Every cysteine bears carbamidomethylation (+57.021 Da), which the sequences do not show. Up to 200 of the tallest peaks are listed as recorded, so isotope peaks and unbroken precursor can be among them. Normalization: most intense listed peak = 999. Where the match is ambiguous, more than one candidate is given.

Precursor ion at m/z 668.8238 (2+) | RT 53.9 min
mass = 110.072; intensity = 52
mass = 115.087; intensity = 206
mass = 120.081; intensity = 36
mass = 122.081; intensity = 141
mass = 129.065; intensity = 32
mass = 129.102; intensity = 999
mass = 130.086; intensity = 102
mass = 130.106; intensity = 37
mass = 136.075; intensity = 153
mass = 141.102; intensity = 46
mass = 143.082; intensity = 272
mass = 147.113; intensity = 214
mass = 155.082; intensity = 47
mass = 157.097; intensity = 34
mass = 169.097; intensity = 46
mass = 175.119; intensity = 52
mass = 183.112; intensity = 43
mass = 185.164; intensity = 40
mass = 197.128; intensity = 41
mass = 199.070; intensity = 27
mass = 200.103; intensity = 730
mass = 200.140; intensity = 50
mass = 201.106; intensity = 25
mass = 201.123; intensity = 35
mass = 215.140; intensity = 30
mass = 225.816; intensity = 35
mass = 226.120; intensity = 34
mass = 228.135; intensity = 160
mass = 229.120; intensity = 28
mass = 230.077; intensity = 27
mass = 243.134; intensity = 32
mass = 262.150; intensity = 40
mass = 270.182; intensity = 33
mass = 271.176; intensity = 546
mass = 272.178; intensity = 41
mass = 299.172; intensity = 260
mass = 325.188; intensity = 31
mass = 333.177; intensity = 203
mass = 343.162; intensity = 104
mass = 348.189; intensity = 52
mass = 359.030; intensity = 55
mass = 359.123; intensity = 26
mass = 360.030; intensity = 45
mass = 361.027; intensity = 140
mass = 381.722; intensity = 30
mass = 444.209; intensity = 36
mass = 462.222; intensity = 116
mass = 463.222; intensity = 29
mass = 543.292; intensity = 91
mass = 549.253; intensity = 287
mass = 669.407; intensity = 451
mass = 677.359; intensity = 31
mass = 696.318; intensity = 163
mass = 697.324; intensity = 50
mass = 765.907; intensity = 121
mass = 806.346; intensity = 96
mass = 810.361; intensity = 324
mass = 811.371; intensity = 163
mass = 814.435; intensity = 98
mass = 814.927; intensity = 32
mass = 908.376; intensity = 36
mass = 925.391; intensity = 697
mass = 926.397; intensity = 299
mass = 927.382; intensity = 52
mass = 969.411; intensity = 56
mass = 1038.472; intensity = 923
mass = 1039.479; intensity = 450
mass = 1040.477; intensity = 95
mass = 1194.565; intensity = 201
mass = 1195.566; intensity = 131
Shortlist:
  AAGVLDNFSEGEK (99%)
PTMs: none
Chemical formula: C57H89N15O22
Calculated monoisotopic mass: 1335.6307 Da
Error: +1.8 ppm
Bonds covered: 10 of 12
Taxon: Solanum lycopersicum
Measured neutral mass: 1335.633 Da
Fragment annotation: 115.087: a(2), 120.081: imm F, 129.065: int(AG), 129.102: y(1)-H2O, 130.086: y(1)-NH3, 130.106: y(1)-H2O iso1, 143.082: b(2), 147.113: y(1), 157.097: int(GV), 200.103: b(3), 201.106: b(3) iso1, 201.123: int(LD-CO), 228.135: int(AGV), 229.120: int(LD), 230.077: int(DN), 270.182: int(GVL), 271.176: a(4), 272.178: a(4) iso1, 299.172: b(4), 333.177: y(3), 343.162: int(LDN), 444.209: y(4)-H2O, 462.222: y(4), 463.222: y(4) iso1, 549.253: y(5), 696.318: y(6), 697.324: y(6) iso1, 810.361: y(7), 811.371: y(7) iso1, 925.391: y(8), 926.397: y(8) iso1, 1038.472: y(9), 1039.479: y(9) iso1, 1040.477: y(9) iso2, 1194.565: y(11), 1195.566: y(11) iso1

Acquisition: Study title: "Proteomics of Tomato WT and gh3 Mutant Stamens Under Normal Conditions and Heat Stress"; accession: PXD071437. The analysed material came from Solanum lycopersicum. Proteomes of tomato Micro-Tom wild type and gh3 mutant stamens are compared. Stamens from 10 mm buds were sampled under normal conditions and after 5 days of heat stress. The design tests genotype and heat effects. Sample conditions: strain: Micro-Tom; material: stamens from 10 mm floral buds. Enzymatic digestion was performed using trypsin. Note that the instrument was Q Exactive.